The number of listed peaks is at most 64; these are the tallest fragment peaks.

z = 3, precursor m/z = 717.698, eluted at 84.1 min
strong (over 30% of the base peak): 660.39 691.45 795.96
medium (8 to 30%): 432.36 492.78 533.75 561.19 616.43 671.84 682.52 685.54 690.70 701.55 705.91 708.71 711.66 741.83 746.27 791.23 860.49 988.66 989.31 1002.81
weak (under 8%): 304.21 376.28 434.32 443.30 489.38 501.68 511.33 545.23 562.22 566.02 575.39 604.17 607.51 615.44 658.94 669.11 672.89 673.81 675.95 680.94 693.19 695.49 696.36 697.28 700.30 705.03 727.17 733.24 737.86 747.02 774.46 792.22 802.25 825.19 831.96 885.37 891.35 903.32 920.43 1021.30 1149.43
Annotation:
- y2, 304.21
- y3, 432.36
- y4, 561.19
- y5, 660.39
- y6, 791.23
- y7, 920.43
- y8^2, 511.33
- y9^2, 575.39
- b4, 701.55
- b7, 1002.81
- b8^2, 566.02
- b10^2, 680.94
- b11^2, 746.27
- b12^2, 795.96
- b13^2, 860.49
- b15^2, 989.31
- b10-H2O^2, 671.84
- y4 M+1, 562.22
- y6 M+1, 792.22
Top candidate: [TMT6plex]-EQTLTTVQTEMVEQER, 0.99
Modifications: a TMT 6/10/11-plex tag on the N-terminus
Chemical formula: C86[13C]4H152N23[15N]O34S
Theoretical neutral mass: 2150.0728 Da
Bonds covered: 10 of 15
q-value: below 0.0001
Source protein: Golgb1 protein (Golgb1, B2RWW2)
Protein positions: 1408-1423
Observed mass: 2150.072 Da
Order not shown by the fragments: E1-L4, T5-V7

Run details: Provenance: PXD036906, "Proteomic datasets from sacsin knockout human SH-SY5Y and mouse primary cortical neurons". The origin of the sample is Mus musculus. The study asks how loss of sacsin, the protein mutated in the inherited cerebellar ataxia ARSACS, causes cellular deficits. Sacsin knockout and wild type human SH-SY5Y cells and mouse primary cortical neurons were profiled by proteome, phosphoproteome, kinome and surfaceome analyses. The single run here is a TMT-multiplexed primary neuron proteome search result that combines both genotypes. Digestion protease: trypsin. Fragmentation method: CID. Fragment tolerance: 0.5 m/z.